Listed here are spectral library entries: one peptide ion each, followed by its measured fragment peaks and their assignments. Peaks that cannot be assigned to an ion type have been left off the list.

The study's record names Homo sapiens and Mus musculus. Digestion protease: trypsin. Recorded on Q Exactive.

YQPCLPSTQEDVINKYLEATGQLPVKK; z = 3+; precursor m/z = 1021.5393
> 264.135 (rel. int. 0.04) a(2)
> 275.102 (rel. int. 0.16) b(2)-NH3
> 275.207 (rel. int. 0.04) y(2)
> 292.128 (rel. int. 0.37) b(2)
> 314.152 (rel. int. 0.18) int PCL
> 325.222 (rel. int. 0.04) int PVK
> 471.328 (rel. int. 0.19) y(4)
> 658.269 (rel. int. 0.04) int PSTQED
> 769.493 (rel. int. 0.06) y(7)
> 870.545 (rel. int. 0.04) y(8)
> 924.495 (rel. int. 0.20) y(25)+++
> 941.574 (rel. int. 0.09) y(9)
> 1015.533 (rel. int. 0.04) prec-H2O+++
> 1137.613 (rel. int. 0.05) y(20)++
> 1181.143 (rel. int. 0.06) y(21)++
> 1220.670 (rel. int. 0.06) y(22)-H2O++
> 1221.152 (rel. int. 0.08) y(22)-NH3++
> 1229.666 (rel. int. 0.84) y(22)++
> 1286.219 (rel. int. 0.09) y(23)++
> 1337.705 (rel. int. 0.07) y(24)++
> 1346.763 (rel. int. 0.12) y(12)
> 1377.236 (rel. int. 0.07) y(25)-H2O++
> 1377.733 (rel. int. 0.13) y(25)-NH3++
> 1386.238 (rel. int. 1.00) y(25)++
> 1588.892 (rel. int. 0.07) y(14)
> 1801.048 (rel. int. 0.04) y(16)
Est. probability: 0.99

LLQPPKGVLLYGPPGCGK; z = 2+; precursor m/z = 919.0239
> 129.102 (rel. int. 0.29) y(1)-H2O
> 199.180 (rel. int. 0.10) a(2)
> 227.175 (rel. int. 0.12) b(2)
> 242.149 (rel. int. 0.08) int LQ
> 323.209 (rel. int. 0.07) int PPK
> 461.217 (rel. int. 0.09) y(5)
> 558.270 (rel. int. 0.24) y(6)
> 615.288 (rel. int. 0.21) y(7)
> 693.384 (rel. int. 0.10) y(14)++
> 741.908 (rel. int. 1.00) y(15)++
> 778.363 (rel. int. 0.10) y(8)
> 797.427 (rel. int. 0.23) y(16)-NH3++
> 1160.606 (rel. int. 0.14) y(12)
> 1288.694 (rel. int. 0.09) y(13)
> 1385.741 (rel. int. 0.12) y(14)
> 1482.795 (rel. int. 0.35) y(15)
Est. probability: 0.99